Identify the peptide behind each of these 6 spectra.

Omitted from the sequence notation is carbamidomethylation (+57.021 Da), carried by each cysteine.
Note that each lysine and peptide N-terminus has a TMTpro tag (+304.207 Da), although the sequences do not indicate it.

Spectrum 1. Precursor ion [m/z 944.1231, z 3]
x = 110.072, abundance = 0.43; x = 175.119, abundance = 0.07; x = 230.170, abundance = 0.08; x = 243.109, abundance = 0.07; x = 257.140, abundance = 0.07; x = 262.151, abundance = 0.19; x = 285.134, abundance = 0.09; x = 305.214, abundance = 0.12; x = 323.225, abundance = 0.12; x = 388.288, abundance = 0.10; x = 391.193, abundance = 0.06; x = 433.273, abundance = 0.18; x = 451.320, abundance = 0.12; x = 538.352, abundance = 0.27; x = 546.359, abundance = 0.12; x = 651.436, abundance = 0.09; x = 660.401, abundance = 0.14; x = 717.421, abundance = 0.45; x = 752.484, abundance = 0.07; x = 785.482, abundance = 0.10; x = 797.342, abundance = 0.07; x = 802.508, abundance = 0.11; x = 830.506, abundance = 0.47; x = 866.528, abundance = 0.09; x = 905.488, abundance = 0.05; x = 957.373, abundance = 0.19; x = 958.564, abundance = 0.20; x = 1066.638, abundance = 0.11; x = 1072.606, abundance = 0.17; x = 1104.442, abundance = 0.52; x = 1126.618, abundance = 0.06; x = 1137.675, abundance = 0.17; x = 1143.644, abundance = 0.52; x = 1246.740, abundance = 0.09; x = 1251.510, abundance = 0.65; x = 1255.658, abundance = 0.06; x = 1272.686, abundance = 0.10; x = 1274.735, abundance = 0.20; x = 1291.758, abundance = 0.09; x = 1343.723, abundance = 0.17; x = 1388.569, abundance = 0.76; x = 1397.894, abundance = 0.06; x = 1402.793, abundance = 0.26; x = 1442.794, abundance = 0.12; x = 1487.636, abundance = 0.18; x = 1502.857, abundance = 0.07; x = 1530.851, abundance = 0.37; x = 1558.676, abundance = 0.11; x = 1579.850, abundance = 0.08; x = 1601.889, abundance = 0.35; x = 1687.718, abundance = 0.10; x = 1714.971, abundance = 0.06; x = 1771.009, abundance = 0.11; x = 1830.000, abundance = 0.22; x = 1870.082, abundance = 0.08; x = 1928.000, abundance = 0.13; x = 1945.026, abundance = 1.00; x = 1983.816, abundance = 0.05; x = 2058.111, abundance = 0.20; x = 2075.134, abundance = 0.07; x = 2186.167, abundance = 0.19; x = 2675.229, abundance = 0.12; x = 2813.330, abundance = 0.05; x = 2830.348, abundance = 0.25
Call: QLNGIQNAEAVHFFCNYEESR
Match confidence: almost certain
Close rivals: n/a
Calculated mass: 2829.3465 Da
Share of listed intensity explained: 58%
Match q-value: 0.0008
Precursor neutral mass: 2829.347 Da
Annotation: {"110.072": "immonium H", "175.119": "y1", "243.109": "int(QN)", "257.140": "int(HF-CO)", "262.151": "y2", "285.134": "int(HF)", "305.214": "cleaved tag", "391.193": "y3", "433.273": "b1", "546.359": "b2", "660.401": "b3", "717.421": "b4", "797.342": "y6", "802.508": "a5", "830.506": "b5", "957.373": "y7", "958.564": "b6", "1072.606": "b7", "1104.442": "y8", "1126.618": "b8-NH3", "1143.644": "b8", "1251.510": "y9", "1255.658": "b9-NH3", "1272.686": "b9", "1343.723": "b10", "1388.569": "y10", "1442.794": "b11", "1487.636": "y11", "1558.676": "y12", "1579.850": "b12", "1687.718": "y13", "1983.816": "y16-NH3", "2830.348": "precursor"}

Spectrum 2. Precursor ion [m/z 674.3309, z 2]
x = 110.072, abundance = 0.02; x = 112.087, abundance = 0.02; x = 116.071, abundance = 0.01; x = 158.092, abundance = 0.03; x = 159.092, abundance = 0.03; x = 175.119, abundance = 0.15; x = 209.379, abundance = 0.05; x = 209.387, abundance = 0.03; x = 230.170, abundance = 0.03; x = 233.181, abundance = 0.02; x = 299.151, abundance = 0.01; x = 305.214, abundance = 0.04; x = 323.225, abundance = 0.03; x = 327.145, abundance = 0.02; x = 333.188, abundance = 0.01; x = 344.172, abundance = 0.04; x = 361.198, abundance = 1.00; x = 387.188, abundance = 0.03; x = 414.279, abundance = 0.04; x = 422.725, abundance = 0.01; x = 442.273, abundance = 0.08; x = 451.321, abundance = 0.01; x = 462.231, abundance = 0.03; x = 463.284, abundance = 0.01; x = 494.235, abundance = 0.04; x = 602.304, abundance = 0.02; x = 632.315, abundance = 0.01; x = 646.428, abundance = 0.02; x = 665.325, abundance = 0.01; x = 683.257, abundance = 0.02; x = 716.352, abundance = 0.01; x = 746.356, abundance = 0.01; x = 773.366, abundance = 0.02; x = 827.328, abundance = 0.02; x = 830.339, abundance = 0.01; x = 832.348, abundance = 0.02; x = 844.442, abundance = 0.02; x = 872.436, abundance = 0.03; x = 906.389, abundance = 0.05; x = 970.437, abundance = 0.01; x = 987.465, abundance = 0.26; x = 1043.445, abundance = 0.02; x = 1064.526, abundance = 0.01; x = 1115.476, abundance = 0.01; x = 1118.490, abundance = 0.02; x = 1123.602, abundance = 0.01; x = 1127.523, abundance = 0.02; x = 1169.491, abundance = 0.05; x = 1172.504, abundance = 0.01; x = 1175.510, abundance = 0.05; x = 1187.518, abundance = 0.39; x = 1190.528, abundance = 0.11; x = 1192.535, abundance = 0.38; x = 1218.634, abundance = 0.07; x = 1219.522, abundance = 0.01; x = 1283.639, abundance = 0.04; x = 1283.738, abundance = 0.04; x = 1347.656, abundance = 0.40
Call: HCNGVDWR
Match confidence: almost certain
Close rivals: n/a
Calculated mass: 1346.6474 Da
Share of listed intensity explained: 59%
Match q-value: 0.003
Precursor neutral mass: 1346.647 Da
Annotation: {"110.072": "immonium H", "112.087": "immonium R-NH3", "158.092": "y1-NH3", "159.092": "immonium W", "175.119": "y1", "305.214": "cleaved tag", "344.172": "y2-NH3", "361.198": "y2", "387.188": "b4²⁺", "414.279": "a1", "442.273": "b1", "494.235": "b6²⁺", "602.304": "b2", "632.315": "y5", "665.325": "precursor-H2O²⁺", "716.352": "b3", "746.356": "y6", "773.366": "b4", "844.442": "a5", "872.436": "b5", "906.389": "y7", "970.437": "b6-NH3", "987.465": "b6", "1347.656": "precursor"}

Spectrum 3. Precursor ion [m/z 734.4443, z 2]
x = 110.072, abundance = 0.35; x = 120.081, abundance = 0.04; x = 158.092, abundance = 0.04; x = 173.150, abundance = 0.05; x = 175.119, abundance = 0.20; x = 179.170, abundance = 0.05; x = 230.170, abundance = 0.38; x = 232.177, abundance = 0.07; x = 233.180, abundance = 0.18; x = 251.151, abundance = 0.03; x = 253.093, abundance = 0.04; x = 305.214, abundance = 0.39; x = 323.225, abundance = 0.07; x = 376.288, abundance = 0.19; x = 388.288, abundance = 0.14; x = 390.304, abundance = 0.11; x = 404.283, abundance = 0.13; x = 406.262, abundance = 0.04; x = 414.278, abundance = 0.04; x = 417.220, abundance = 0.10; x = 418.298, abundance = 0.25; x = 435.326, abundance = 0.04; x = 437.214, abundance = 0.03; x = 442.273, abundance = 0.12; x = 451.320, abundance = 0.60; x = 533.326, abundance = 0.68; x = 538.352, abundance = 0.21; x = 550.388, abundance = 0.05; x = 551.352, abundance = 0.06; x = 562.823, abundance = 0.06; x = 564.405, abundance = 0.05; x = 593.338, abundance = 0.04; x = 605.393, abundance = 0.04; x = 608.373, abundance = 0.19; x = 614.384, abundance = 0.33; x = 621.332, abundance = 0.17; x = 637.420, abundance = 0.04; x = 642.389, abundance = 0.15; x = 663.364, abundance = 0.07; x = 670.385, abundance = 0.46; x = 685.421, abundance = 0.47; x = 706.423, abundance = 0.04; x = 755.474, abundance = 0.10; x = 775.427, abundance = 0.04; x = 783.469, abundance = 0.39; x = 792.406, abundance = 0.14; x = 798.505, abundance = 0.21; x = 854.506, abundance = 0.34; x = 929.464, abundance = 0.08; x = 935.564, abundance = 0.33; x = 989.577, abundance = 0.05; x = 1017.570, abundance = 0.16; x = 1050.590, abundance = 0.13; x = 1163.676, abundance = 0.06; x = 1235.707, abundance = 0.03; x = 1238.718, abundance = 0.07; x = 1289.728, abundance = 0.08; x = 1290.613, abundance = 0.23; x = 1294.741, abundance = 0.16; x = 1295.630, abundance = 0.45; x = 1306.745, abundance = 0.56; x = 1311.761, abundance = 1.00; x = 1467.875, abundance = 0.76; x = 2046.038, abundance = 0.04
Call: LDHLAYK
Match confidence: almost certain
Close rivals: n/a
Calculated mass: 1466.8742 Da
Share of listed intensity explained: 52%
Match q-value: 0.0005
Precursor neutral mass: 1466.874 Da
Annotation: {"110.072": "immonium H", "251.151": "int(HL)", "253.093": "int(DH)", "305.214": "cleaved tag", "390.304": "a1", "418.298": "b1", "437.214": "int(DHLA)", "451.320": "y1", "533.326": "b2", "614.384": "y2", "642.389": "a3", "670.385": "b3", "685.421": "y3", "755.474": "a4", "783.469": "b4", "798.505": "y4", "854.506": "b5", "935.564": "y5", "989.577": "a6", "1017.570": "b6", "1050.590": "y6", "1467.875": "precursor"}

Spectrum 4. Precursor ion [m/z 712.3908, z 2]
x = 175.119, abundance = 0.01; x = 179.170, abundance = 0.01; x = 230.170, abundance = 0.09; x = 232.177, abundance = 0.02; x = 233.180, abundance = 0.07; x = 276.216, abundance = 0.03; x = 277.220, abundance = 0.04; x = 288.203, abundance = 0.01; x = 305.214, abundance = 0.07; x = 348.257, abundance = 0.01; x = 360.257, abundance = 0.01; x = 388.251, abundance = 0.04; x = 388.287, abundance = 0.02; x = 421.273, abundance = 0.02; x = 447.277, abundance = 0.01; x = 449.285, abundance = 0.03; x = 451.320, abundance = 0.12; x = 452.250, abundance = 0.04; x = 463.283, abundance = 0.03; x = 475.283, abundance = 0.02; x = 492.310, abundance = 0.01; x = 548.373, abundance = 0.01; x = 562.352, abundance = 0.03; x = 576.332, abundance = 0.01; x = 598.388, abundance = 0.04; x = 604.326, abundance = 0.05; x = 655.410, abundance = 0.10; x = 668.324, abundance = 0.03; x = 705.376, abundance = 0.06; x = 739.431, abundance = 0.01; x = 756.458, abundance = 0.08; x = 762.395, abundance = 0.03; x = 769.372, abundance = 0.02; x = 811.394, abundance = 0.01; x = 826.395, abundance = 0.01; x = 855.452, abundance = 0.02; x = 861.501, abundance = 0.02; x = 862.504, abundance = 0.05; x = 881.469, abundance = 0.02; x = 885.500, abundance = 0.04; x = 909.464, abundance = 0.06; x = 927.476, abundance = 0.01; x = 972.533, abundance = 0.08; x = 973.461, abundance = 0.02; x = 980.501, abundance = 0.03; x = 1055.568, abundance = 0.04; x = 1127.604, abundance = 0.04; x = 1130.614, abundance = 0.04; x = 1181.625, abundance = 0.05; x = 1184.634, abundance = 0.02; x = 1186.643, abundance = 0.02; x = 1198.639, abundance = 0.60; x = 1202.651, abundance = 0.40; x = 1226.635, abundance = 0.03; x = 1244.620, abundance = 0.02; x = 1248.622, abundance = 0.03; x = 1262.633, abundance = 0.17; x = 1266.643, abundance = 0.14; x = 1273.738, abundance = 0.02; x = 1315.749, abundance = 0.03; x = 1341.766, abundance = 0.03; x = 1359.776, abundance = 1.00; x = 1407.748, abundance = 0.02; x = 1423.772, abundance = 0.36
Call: M(+15.99)SETGFK
Match confidence: highly likely
Close rivals: n/a
Calculated mass: 1422.7674 Da
Share of listed intensity explained: 27%
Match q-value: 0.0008
Precursor neutral mass: 1422.767 Da
Annotation: {"305.214": "cleaved tag", "451.320": "y1", "452.250": "b1", "475.283": "b2-CH4SO", "598.388": "y2", "604.326": "b3-CH4SO", "655.410": "y3", "668.324": "b3", "705.376": "b4-CH4SO", "739.431": "y4-NH3", "756.458": "y4", "762.395": "b5-CH4SO", "769.372": "b4", "826.395": "b5", "885.500": "y5", "909.464": "b6-CH4SO", "972.533": "y6", "973.461": "b6", "1423.772": "precursor"}

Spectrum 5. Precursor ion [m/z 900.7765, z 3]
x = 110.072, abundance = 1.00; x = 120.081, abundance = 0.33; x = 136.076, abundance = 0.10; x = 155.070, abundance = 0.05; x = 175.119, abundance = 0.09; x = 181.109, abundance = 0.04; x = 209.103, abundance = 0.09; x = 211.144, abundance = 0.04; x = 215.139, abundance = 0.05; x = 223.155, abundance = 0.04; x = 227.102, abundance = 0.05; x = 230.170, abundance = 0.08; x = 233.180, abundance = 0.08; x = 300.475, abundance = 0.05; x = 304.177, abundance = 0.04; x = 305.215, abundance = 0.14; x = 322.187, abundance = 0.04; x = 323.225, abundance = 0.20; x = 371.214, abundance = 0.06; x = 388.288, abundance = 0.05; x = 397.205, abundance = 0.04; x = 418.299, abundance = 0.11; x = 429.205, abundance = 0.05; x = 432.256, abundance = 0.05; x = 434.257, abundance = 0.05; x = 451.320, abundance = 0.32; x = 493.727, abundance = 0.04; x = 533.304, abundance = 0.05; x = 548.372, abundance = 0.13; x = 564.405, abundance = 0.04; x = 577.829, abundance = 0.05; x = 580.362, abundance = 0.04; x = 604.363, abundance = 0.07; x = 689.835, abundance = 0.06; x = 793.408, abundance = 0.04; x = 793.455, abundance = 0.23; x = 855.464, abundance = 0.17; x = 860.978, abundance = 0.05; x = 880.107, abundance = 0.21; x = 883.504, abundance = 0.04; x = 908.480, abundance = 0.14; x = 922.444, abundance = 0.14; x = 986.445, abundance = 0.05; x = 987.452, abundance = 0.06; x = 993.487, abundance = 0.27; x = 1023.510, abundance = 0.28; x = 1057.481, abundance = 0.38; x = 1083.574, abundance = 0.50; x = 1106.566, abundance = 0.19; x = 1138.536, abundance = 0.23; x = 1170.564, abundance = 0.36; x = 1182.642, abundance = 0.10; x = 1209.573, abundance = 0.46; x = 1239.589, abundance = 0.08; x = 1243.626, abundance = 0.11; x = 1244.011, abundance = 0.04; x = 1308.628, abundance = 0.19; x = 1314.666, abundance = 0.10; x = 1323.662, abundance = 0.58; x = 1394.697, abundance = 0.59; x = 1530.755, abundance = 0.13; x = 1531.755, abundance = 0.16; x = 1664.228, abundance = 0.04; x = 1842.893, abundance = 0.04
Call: EM(+15.99)FEEALHALADDDFLTVTGR
Match confidence: almost certain
Close rivals: n/a
Calculated mass: 2699.3073 Da
Share of listed intensity explained: 55%
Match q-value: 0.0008
Precursor neutral mass: 2699.308 Da
Annotation: {"110.072": "immonium H", "120.081": "immonium F", "175.119": "y1", "181.109": "int(HA-CO)", "209.103": "int(HA)", "215.139": "int(LT)", "305.215": "cleaved tag", "322.187": "int(ALH)", "432.256": "y4", "434.257": "b1", "533.304": "y5", "689.835": "b9²⁺", "793.408": "b4-CH4SO", "793.455": "y7", "908.480": "y8", "922.444": "b5-CH4SO", "986.445": "b5", "987.452": "b5 isotope", "993.487": "b6-CH4SO", "1023.510": "y9", "1057.481": "b6", "1106.566": "b7-CH4SO", "1138.536": "y10", "1170.564": "b7", "1209.573": "y11", "1243.626": "b8-CH4SO", "1314.666": "b9-CH4SO", "1530.755": "y14", "1531.755": "y14 isotope"}

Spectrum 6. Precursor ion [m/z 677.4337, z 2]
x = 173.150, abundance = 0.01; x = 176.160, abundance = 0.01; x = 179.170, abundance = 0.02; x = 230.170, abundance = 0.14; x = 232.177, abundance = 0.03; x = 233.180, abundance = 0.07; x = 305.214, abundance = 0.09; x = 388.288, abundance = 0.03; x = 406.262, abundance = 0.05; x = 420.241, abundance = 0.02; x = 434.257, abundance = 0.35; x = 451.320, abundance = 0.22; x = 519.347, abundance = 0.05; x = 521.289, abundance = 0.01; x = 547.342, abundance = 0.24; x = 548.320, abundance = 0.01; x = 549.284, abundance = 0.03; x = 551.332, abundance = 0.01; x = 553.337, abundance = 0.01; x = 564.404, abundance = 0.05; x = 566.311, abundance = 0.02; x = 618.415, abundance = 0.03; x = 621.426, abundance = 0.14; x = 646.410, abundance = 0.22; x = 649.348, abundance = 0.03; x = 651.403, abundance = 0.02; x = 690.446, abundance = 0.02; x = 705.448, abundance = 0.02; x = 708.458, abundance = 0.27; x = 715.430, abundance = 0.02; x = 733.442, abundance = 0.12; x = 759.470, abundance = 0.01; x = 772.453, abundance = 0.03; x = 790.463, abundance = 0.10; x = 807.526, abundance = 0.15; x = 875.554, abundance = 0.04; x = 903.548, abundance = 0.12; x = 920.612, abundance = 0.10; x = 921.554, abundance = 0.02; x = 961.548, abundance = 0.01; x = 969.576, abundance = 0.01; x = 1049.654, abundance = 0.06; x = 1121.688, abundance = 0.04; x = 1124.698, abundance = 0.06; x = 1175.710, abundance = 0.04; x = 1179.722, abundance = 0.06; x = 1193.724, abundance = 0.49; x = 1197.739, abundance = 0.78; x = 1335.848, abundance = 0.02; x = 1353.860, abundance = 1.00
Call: EIVSGLK
Match confidence: almost certain
Close rivals: n/a
Calculated mass: 1352.8524 Da
Share of listed intensity explained: 62%
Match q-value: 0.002
Precursor neutral mass: 1352.853 Da
Annotation: {"305.214": "cleaved tag", "406.262": "a1", "434.257": "b1", "451.320": "y1", "519.347": "a2", "547.342": "b2", "564.404": "y2", "618.415": "a3", "621.426": "y3", "646.410": "b3", "690.446": "y4-H2O", "705.448": "a4", "708.458": "y4", "715.430": "b4-H2O", "733.442": "b4", "772.453": "b5-H2O", "790.463": "b5", "807.526": "y5", "875.554": "a6", "903.548": "b6", "920.612": "y6", "1353.860": "precursor"}

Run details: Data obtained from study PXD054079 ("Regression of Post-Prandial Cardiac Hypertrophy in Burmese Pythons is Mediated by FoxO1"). The origin of the sample is Python bivittatus. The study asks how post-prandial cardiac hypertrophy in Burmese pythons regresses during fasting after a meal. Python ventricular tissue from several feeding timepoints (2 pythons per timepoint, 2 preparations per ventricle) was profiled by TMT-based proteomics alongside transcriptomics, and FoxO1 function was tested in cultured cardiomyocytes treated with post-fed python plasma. Enzymatic digestion was performed using trypsin. Which instrument? Q Exactive HF-X. Fragment peaks have been charge-reduced to 1+ wherever their charge could be determined.